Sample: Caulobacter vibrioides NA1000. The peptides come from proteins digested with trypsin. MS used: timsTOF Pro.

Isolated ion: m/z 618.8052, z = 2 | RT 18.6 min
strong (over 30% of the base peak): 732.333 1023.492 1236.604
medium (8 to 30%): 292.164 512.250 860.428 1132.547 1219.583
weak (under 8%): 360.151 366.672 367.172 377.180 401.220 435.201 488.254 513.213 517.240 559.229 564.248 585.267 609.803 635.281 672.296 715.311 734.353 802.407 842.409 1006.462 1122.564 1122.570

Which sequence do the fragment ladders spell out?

Precursor record: m/z 618.8052 | charge 2+ | neutral mass 1235.596 Da.

The y series goes from the C-terminus, and its starting value is water plus a proton (19.018):
y(n) 435.201: +416.183 = residues left unassigned
y(n) 564.248: +129.047 = E
y(n) 635.281: +71.033 = A
y(n) 732.333: +97.052 = P
y(n) 860.428: +128.095 = K
y(n) 1023.492: +163.064 = Y
y(n) 1122.564: +99.072 = V
Gap from the last y ion to MH+: 114.04 = N

b series, N-terminal end first, starting from the mass of a proton (1.007):
b(n) 377.180: +376.173 = residues left unassigned
b(n) 802.407: +425.227 = residues left unassigned
End of the b ladder to MH+ - H2O: 416.19 = residues left unassigned

Sequence with mass gaps: NVYKPAE[416.183].

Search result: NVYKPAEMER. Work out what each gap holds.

416.183: MER, 416.184 by calculation
Whole peptide: calculated 1235.597 Da, measured 1235.596.

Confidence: very strong
Peak identities:
435.201 → y3 +MER
564.248 → y4 +E
635.281 → y5 +A
732.333 → y6 +P
366.672 → y6^2
860.428 → y7 +K
1023.492 → y8 +Y
512.250 → y8^2
1122.564 → y9 +V
377.180 → b3 +NVY
802.407 → b7
715.311 → y6-NH3
842.409 → y7-H2O
1006.462 → y8-NH3
360.151 → b3-NH3
488.254 → b4-NH3
609.803 → prec-H2O^2
1236.604 → prec
292.164 → internal-YK